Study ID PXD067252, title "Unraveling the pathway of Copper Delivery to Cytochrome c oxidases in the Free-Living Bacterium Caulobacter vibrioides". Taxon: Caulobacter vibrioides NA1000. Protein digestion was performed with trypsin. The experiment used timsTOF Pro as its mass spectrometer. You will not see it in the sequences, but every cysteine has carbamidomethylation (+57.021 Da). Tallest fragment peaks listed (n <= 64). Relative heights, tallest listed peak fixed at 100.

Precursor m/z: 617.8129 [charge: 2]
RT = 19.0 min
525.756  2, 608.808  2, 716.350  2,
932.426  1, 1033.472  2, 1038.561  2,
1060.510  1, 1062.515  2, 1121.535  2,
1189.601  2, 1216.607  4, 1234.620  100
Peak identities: y8^2+ 525.756 | y9 1121.535 | b9 1060.510 | y5-NH3 716.350 | y7-NH3 932.426 | y8-NH3 1033.472 | parent-H2O^2+ 608.808 | parent 1234.620
Match: IATSETWRDR (90%)
Chemical formula: C52H83N17O18 | Mass error: +0.8 ppm | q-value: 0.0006 | Species: Caulobacter vibrioides | Observed mass: 1233.611 Da